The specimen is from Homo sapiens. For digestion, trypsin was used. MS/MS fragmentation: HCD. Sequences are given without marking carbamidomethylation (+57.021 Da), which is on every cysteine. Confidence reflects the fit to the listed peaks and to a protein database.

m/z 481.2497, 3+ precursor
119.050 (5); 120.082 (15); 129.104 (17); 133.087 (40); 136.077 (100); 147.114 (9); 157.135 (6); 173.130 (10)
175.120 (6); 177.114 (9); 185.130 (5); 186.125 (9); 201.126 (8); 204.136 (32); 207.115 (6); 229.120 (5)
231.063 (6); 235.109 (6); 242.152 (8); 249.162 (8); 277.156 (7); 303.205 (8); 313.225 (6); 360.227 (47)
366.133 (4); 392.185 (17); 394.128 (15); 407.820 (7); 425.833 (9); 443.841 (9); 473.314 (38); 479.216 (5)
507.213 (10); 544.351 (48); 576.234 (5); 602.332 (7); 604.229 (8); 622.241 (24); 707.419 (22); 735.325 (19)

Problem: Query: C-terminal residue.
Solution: The residue is lysine (K).

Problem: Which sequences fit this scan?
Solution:
1) N[Deamidated]DYLDIYAIGVGK (confidence 0.99)

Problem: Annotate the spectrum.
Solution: {"y1": 147.114, "y2": 204.136, "y3": 303.205, "y4": 360.227, "y5": 473.314, "y6": 544.351, "y7": 707.419, "b2": 231.063, "b3": 394.128, "b4": 507.213, "b5": 622.241, "b6": 735.325, "y1-H2O": 129.104, "y2-H2O": 186.125, "b5-H2O": 604.229, "a3": 366.133, "a4": 479.216, "internal AI-CO": 157.135, "internal AI": 185.130, "internal LD-CO": 201.126, "internal YA-CO": 207.115, "internal LD": 229.120, "internal YA": 235.109, "internal AIG": 242.152, "internal YL-CO": 249.162, "internal YL": 277.156, "internal DYL": 392.185, "immonium Y": 136.077}

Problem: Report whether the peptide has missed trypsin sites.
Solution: None were missed.

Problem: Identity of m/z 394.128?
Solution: m/z 394.128 is due to b3, that is, the first 3 residues (NDY), charge 1+.

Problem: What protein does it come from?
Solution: Complement C2 (C2, P06681), residues 403 to 415.

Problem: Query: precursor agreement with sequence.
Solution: +9.4 ppm, based on a calculated m/z of 481.2452.